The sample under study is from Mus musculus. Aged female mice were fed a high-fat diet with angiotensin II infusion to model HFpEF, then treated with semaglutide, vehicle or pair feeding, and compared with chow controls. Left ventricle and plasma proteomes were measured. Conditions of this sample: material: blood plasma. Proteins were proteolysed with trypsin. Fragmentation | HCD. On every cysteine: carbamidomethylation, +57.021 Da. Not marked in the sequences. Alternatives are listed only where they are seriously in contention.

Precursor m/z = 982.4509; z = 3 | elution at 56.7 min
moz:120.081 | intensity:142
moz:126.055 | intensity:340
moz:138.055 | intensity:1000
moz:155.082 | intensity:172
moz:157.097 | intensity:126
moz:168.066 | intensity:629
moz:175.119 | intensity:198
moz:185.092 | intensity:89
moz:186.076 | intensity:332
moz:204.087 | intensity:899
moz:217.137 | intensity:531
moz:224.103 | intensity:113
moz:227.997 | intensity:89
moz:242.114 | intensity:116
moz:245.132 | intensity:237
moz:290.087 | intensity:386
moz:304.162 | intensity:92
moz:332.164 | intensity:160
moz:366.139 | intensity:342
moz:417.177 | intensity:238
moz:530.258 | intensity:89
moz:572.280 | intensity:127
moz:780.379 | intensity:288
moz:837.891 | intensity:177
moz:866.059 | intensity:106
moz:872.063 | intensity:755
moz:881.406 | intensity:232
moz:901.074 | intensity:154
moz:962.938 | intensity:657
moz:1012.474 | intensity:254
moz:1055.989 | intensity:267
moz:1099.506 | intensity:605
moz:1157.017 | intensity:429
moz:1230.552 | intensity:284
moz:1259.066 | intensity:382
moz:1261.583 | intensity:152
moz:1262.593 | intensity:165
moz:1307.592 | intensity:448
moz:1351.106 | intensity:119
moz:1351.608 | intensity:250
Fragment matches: {"175.119": "y1 +R", "304.162": "y2 +E", "530.258": "y4 +PE", "780.379": "y13++", "837.891": "y14++ +D", "881.406": "y15++ +S", "962.938": "y16++ +Y", "1012.474": "y17++ +V", "1055.989": "y18++ +S", "1099.506": "y19++ +S", "1157.017": "y20++ +D", "1230.552": "y21++ +F", "1259.066": "y22++ +G", "1307.592": "y23++ +P", "872.063": "y23+++", "1351.106": "y24++ +S", "901.074": "y24+++", "245.132": "b2 +ML", "332.164": "b3 +S", "217.137": "a2", "155.082": "internal PG", "157.097": "internal SP-CO", "185.092": "internal SP", "224.103": "internal SPG-H2O", "242.114": "internal SPG", "417.177": "internal PGFD", "120.081": "immonium F", "1351.608": "y24++ M+1"}
Interpretation: MLSPGFDSSVYSDLCEATEAVRPEER
Certainty: 99%
Runners-up: none found
Formula: C124H193N33O46S2 | Precursor error: +3.0 ppm | Intensity explained: 62% | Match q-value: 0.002 | Order taken from the database: M1-L2, L14-R22, P23-E24